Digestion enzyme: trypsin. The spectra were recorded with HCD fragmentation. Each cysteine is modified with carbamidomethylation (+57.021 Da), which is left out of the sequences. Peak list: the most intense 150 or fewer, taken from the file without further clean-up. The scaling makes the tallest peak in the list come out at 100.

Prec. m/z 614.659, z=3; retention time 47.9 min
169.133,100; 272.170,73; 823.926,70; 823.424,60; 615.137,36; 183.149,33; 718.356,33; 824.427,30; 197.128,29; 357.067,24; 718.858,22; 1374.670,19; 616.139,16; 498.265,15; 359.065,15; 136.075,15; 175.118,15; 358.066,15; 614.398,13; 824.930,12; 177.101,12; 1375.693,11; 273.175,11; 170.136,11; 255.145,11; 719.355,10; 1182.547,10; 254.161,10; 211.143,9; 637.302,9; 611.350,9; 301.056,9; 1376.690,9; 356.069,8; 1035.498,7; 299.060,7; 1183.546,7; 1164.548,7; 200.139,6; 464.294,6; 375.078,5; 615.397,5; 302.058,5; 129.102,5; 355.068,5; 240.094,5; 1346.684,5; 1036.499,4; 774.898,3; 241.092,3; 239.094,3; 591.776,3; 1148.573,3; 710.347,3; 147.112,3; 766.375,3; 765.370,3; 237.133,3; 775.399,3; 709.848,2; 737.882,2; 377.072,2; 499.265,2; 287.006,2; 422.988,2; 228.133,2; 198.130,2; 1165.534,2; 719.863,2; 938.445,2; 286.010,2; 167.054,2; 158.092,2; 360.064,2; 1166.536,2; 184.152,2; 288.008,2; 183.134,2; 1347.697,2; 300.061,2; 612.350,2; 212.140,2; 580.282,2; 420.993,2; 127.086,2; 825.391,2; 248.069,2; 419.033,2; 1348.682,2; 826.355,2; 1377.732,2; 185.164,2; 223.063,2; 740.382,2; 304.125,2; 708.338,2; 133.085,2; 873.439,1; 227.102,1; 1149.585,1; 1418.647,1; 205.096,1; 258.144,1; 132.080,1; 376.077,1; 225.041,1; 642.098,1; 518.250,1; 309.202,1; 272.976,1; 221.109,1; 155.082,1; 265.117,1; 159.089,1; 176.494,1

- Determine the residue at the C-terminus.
  Arginine (R)

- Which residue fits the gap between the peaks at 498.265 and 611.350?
  The separation is 113.085, consistent with leucine or isoleucine (L/I) at residue mass 113.084.

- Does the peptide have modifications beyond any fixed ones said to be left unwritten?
  No, there is none to report.

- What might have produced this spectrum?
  {"PVPLPRPGQCEIPEPR": 0.99}

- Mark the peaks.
    127.086 int(PG-28)
  155.082 int(PG)
  158.092 y1-17
  169.133 a2
  170.136 a2 isotope
  175.118 y1
  183.149 int(PL-28)
  184.152 int(PL-28) isotope
  197.128 b2
  198.130 b2 isotope
  211.143 int(PL)
  227.102 int(PE)
  254.161 y2-18
  255.145 y2-17
  272.170 y2
  273.175 y2 isotope
  464.294 int(PLPR)
  498.265 y4
  499.265 y4 isotope
  591.776 y10^2
  611.350 y5
  612.350 y5 isotope
  709.848 y12-17^2
  710.347 y12-17^2 isotope
  718.356 y12^2
  718.858 y12^2 isotope
  719.355 y12^2 2nd isotope
  719.863 y12^2 3rd isotope
  774.898 y13^2
  775.399 y13^2 isotope
  823.424 y14^2
  823.926 y14^2 isotope
  824.427 y14^2 2nd isotope
  824.930 y14^2 3rd isotope
  1164.548 y10-18
  1165.534 y10-17
  1166.536 y10-17 isotope
  1182.547 y10
  1183.546 y10 isotope

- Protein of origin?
  Keratinocyte proline-rich protein (KPRP, Q5T749), residues 446 to 461.

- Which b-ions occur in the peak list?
  b2.